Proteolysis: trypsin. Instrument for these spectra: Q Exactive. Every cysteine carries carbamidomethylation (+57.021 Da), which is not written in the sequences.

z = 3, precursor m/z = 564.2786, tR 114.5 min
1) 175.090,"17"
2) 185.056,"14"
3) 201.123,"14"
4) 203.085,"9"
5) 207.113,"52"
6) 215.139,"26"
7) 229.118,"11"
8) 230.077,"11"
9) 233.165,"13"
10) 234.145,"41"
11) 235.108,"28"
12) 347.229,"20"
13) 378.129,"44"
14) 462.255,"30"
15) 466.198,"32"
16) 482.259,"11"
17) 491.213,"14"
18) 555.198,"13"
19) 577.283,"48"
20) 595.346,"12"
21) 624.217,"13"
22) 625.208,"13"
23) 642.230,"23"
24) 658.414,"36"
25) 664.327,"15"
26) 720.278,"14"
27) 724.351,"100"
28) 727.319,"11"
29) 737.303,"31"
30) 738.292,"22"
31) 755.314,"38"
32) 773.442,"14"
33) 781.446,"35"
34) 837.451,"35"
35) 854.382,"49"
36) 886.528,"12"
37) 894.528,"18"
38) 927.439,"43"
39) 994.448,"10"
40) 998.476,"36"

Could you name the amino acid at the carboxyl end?
Lysine (K)

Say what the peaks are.
201.123 → internal-LS
229.118 → internal-DL
230.077 → b2
234.145 → y2
347.229 → y3
378.129 → internal-FDD
462.255 → y4
491.213 → internal-IFDD
577.283 → y5
624.217 → b6-H2O
625.208 → b6-NH3
642.230 → b6
724.351 → y6
727.319 → a7
737.303 → b7-H2O
738.292 → b7-NH3
755.314 → b7
854.382 → b8

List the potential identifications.
DNGM(+15.99)HALVIFDDLSK, 98%

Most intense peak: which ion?
m/z 724.351 = y6; the last 6 residues (FDDLSK), charge 1+.

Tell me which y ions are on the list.
y2, y3, y4, y5 and y6.

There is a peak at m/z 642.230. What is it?
The m/z 642.230 peak is b6, meaning the first 6 residues (DNGMHA), charge 1+.

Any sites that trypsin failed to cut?
No, none.